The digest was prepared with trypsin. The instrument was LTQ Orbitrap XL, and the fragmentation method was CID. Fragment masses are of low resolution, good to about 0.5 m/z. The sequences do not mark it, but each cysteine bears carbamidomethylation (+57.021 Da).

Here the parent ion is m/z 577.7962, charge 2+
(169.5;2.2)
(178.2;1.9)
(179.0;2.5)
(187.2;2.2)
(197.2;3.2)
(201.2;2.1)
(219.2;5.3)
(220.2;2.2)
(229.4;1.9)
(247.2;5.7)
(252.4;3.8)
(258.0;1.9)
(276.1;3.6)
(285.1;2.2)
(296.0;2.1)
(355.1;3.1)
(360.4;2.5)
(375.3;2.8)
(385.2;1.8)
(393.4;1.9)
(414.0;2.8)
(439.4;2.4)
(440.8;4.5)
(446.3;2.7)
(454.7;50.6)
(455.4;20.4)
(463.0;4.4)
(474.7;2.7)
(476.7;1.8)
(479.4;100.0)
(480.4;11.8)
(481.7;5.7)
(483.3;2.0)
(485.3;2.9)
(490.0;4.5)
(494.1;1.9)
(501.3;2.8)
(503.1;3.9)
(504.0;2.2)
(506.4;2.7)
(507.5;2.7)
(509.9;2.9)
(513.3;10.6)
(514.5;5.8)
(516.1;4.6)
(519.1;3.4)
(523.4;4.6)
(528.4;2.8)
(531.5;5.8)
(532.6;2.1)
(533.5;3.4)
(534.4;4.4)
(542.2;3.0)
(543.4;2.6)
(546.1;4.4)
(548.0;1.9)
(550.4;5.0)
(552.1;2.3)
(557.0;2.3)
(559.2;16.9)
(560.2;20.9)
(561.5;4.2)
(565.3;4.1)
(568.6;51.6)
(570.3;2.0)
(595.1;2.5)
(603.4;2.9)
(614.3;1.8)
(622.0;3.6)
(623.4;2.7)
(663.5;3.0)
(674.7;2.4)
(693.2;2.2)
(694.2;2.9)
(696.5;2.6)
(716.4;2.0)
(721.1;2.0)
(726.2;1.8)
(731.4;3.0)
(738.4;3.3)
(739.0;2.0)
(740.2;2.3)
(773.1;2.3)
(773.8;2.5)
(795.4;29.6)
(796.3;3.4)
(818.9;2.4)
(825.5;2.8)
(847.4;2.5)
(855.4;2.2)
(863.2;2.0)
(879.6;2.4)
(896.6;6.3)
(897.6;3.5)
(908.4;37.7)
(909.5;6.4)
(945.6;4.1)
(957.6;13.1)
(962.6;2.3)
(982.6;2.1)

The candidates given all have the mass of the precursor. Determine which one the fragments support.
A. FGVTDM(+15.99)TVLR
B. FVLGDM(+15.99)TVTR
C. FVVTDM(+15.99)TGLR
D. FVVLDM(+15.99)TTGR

Best fit: B
Ion types: b and y; matched: 2 for A, 13 for B, 6 for C and 6 for D.

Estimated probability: 99%
Explained peaks:
568.6 → p-H2O++
454.7 → y8++
908.4 → y8
795.4 → y7
909.5 → y8 isotope
247.2 → b2
219.2 → a2
276.1 → y2
796.3 → y7 isotope
738.4 → y6
375.3 → y3
623.4 → y5
360.4 → b3